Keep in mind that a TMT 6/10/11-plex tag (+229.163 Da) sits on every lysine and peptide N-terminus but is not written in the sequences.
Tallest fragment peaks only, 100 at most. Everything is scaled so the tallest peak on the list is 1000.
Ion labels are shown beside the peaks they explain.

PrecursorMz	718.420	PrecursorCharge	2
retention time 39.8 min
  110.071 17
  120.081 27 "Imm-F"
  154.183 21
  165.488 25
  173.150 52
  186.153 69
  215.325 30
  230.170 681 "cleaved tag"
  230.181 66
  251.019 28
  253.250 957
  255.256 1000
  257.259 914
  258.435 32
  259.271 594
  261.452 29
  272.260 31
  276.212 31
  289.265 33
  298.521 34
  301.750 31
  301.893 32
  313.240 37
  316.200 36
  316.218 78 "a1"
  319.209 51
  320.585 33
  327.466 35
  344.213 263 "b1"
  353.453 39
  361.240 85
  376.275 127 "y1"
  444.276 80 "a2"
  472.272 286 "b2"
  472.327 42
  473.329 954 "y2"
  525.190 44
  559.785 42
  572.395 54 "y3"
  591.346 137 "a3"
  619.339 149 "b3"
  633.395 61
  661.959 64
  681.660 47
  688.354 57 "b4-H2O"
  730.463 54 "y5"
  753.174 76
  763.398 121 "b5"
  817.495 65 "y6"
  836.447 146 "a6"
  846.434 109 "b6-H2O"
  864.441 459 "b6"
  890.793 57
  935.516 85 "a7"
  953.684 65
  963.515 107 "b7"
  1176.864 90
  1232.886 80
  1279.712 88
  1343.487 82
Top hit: NQFSGTVPK, probability 99%
Modifications: only the fixed ones
Matched intensity: 44%
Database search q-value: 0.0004
From protein: Leucine-rich repeat-containing N-terminal plant-type domain-containing protein (KIW84_056461, A0A9D5AJQ2)
Species: Pisum sativum
Order not shown by the fragments: none

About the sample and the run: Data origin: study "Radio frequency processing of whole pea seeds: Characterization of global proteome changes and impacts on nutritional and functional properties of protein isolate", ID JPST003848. Organism(s): Lathyrus oleraceus subsp. oleraceus. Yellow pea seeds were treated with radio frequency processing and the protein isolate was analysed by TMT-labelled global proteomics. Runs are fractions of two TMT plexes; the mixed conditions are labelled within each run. Sample conditions: material: seed protein isolate. Peptides were generated by digestion with trypsin. The spectra were recorded on Q Exactive.